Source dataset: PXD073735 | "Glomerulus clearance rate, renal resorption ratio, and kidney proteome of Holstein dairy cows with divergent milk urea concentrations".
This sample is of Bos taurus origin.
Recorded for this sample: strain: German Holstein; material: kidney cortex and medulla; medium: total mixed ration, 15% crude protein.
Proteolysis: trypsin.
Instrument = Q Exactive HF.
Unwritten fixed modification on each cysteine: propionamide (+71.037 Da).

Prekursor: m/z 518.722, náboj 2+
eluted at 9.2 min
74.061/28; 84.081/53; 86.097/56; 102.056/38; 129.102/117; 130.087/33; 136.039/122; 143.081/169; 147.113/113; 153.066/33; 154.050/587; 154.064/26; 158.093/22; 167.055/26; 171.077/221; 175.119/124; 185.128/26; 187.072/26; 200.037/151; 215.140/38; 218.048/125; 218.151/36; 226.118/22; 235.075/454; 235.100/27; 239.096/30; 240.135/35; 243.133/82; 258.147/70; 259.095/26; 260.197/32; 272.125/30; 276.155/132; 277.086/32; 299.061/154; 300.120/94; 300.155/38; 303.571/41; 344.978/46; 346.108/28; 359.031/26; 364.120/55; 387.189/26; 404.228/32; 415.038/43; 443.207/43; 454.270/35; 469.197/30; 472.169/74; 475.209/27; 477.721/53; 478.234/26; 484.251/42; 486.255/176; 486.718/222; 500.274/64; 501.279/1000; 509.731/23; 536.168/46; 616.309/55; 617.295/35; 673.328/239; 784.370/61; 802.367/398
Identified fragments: 175.119: y1, 404.228: y3, 501.279: y4, 616.309: y5, 673.328: y6, 802.367: y7, 475.209: y8(2+), 235.075: b2, 364.120: b3, 536.168: b5, 158.093: y1-NH3, 484.251: y4-NH3, 784.370: y7-H2O, 443.207: y8-CH4SO(2+), 171.077: b2-CH4SO, 300.120: b3-CH4SO, 346.108: b3-H2O, 472.169: b5-CH4SO, 187.072: EG internal, 226.118: PQ internal, 277.086: M(ox)E internal, 74.061: imm T, 102.056: imm E
Putative peptide: SM(ox)EGDPQTR - 99%
Modified residues: oxidation on M2; Calculated mass: 1035.4291 Da; Explained intensity: 50%; Backbone bonds with an ion: 7 of 8; Source protein: Single Ig and TIR domain containing (SIGIRR, A0A3Q1LRV5); Precursor neutral mass: 1035.429 Da; Residues whose order the peaks leave open: Q7-T8